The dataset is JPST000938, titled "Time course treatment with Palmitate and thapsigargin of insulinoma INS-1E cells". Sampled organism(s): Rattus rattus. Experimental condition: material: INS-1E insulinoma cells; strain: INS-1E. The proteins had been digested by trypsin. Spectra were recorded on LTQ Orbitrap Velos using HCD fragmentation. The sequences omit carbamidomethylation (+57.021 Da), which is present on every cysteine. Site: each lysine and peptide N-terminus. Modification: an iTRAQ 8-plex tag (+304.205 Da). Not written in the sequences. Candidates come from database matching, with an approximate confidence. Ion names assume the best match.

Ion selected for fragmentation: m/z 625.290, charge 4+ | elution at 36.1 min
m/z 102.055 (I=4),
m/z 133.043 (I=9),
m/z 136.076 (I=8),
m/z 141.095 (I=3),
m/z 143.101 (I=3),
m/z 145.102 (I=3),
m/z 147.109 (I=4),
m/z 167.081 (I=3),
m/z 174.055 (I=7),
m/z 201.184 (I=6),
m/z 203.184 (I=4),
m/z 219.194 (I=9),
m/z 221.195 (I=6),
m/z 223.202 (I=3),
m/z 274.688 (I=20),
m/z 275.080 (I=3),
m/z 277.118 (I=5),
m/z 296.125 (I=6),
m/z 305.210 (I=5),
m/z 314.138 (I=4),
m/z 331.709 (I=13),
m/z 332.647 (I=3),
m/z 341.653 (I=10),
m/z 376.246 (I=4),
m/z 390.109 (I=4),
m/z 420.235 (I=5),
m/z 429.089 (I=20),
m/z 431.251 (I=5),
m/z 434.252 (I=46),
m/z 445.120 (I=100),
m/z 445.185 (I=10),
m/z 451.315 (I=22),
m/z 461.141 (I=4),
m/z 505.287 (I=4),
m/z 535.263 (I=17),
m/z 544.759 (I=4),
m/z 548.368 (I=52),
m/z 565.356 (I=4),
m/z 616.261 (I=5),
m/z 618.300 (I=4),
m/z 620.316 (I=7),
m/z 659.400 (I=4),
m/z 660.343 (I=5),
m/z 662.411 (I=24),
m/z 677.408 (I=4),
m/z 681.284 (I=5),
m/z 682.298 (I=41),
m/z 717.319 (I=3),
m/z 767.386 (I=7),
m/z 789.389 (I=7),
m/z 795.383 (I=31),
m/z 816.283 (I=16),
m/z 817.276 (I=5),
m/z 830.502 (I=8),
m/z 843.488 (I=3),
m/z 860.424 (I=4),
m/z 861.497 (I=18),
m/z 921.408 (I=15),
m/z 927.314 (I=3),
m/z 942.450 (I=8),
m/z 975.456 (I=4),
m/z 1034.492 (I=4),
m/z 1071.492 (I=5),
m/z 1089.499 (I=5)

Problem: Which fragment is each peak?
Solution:
mz,ion
451.315,y1+
548.368,y2+
274.688,y2++
677.408,y3+
861.497,y5+
431.251,y5++
420.235,b1+
535.263,b2+
682.298,b3+
795.383,b4+
942.450,b5+
1071.492,b6+
659.400,y3-H2O+
843.488,y5-H2O+
618.300,b3-CH4SO+
767.386,a4+
296.125,internal PSE-H2O
314.138,internal PSE
102.055,imm. E
133.043,imm. C(cam)
305.210,cleaved tag

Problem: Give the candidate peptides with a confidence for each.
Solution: {"DDM[Oxidation]IFEDCGSM[Oxidation]PSEPK": "99%"}

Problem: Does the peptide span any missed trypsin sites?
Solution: No missed sites.

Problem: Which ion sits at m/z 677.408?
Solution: m/z 677.408 corresponds to y3+, i.e. the last 3 residues (EPK), charge 1+.

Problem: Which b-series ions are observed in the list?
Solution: b1, b2, b3, b4, b5 and b6.

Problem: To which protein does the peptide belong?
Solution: Sodium/potassium-transporting ATPase subunit beta-1 (Atp1b1, P07340, Rattus norvegicus), residues 119 to 134.